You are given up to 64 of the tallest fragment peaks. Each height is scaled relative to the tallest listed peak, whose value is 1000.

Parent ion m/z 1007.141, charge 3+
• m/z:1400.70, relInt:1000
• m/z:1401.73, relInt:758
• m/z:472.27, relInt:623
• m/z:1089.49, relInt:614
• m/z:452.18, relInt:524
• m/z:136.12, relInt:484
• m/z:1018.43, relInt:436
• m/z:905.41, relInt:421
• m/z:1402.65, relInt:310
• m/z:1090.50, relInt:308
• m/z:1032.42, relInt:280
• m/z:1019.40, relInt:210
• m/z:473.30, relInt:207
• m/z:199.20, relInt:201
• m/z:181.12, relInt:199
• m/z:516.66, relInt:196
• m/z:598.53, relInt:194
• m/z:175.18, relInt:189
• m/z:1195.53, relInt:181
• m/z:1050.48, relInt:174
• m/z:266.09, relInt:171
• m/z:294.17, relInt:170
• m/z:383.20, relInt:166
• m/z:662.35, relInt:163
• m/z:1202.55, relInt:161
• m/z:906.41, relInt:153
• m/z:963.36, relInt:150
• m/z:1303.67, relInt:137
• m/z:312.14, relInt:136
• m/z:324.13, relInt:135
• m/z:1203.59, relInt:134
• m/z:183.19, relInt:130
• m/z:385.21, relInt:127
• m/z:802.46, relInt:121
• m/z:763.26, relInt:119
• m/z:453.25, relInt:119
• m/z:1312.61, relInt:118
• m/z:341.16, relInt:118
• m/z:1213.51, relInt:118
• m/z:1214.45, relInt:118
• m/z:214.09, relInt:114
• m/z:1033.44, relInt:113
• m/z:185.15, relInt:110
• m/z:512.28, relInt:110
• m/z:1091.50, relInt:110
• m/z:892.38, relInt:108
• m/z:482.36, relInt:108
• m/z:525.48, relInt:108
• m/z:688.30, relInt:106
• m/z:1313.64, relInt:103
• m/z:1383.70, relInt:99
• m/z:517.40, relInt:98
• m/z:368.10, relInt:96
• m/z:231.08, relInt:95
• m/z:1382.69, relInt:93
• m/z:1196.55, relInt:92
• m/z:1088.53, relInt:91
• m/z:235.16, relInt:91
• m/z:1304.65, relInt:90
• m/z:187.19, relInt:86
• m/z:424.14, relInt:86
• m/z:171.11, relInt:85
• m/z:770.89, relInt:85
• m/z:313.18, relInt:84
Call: ADHQPLTEAS[Phospho]YVNLPTIALCNTDSPLR (0.65) or ADHQPLTEASYVNLPT[Phospho]IALCNTDSPLR (0.25) or ADHQPLTEASY[Phospho]VNLPTIALCNTDSPLR (0.10)
Same sequence; the site is what is uncertain.
Protein: Small ribosomal subunit protein uS2 (Rpsa, P38983)
Protein positions: 129-155
Measured neutral mass: 3018.401 Da
Peak assignments (first sequence): 1400.70 is y13 | 1401.73 is y13 isotope | 472.27 is y4 | 1089.49 is y10 | 452.18 is b4 | 136.12 is imm. Y | 1018.43 is y9 | 905.41 is y8 | 1090.50 is y10 isotope | 1032.42 is b10-H3PO4 | 1019.40 is y9 isotope | 473.30 is y4 isotope | 516.66 is b10-H3PO4 2+ | 598.53 is b11-H3PO4 2+ | 175.18 is y1 | 1195.53 is b11-H3PO4 | 294.17 is y5 2+ | 662.35 is b6 | 1202.55 is y11 | 906.41 is y8 isotope | 963.36 is b9 | 1303.67 is y12 | 324.13 is b3 | 1203.59 is y11 isotope | 385.21 is y3 | 802.46 is y7 | 763.26 is b7 | 453.25 is b4 isotope | 1033.44 is b10-H3PO4 isotope | 892.38 is b8 | 482.36 is b9 2+ | 688.30 is y6 | 1383.70 is y13-NH3 | 1382.69 is y13-H2O | 1196.55 is b11-H3PO4 isotope | 1304.65 is y12 isotope | 187.19 is b2 | 424.14 is a4

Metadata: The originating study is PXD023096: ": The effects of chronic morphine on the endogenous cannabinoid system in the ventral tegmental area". Species sampled: Rattus norvegicus. Recorded for this sample: strain: Sprague Dawley; material: ventral tegmental area tissue; extract: RIPA lysate, SDS-PAGE in-gel trypsin digest. Data acquired on Orbitrap Fusion Lumos. Fragment m/z values are accurate only to about 0.5.